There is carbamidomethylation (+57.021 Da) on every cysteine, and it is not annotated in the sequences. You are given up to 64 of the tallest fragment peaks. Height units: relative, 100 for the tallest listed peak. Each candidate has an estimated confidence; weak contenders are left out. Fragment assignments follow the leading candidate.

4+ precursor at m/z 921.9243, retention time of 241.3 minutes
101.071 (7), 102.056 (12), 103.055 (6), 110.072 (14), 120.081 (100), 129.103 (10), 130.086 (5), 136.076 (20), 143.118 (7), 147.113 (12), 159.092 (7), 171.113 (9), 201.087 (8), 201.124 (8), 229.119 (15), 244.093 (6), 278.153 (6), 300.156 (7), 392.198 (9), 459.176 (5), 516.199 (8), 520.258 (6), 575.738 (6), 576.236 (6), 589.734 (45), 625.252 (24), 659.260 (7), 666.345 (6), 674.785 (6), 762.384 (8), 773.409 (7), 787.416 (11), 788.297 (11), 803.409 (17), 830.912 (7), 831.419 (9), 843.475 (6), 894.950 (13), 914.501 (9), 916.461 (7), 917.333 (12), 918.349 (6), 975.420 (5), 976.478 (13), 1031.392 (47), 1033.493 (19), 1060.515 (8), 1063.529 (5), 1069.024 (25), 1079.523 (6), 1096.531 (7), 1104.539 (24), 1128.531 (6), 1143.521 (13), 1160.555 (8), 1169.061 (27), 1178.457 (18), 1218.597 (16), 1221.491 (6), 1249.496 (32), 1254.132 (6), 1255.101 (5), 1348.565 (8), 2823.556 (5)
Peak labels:
* 147.11 = y1
* 278.15 = y2
* 392.20 = y3
* 520.26 = y4
* 762.38 = y6
* 666.35 = y11++
* 773.41 = y13++
* 830.91 = y14++
* 894.95 = y15++
* 976.48 = y16++
* 1033.49 = y17++
* 1069.02 = y18++
* 1104.54 = y19++
* 1169.06 = y20++
* 1218.60 = y21++
* 659.26 = b5
* 788.30 = b6
* 459.18 = b7++
* 1031.39 = b8
* 516.20 = b8++
* 1178.46 = b9
* 589.73 = b9++
* 1249.50 = b10
* 625.25 = b10++
* 1348.57 = b11
* 674.79 = b11++
* 129.10 = y1-H2O
* 130.09 = y1-NH3
* 1060.52 = y18-NH3++
* 1160.56 = y20-NH3++
* 143.12 = int. AV-CO
* 171.11 = int. AV
* 201.09 = int. EA
* 201.12 = int. VE-CO
* 229.12 = int. VE
* 244.09 = int. EN
* 300.16 = int. AVE
* 101.07 = imm. Q
* 102.06 = imm. E
* 120.08 = imm. F
* 136.08 = imm. Y
* 831.42 = y14++ iso1
Ranking:
#1 [-17.0265]-QMREMEENFAVEAANYQDTIGRLQDEIQNMK - very high
Modifications: cyclisation to pyroglutamate on the N-terminus | Matched intensity: 79% | Protein: Vimentin (VIM, P08670) | Species: Homo sapiens

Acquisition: Source organism: Homo sapiens. Recorded for this sample: material: cells; extract: HLA class I bound peptides (immunoprecipitation); fraction: SCX fraction 2. The experiment used HCD for fragmentation.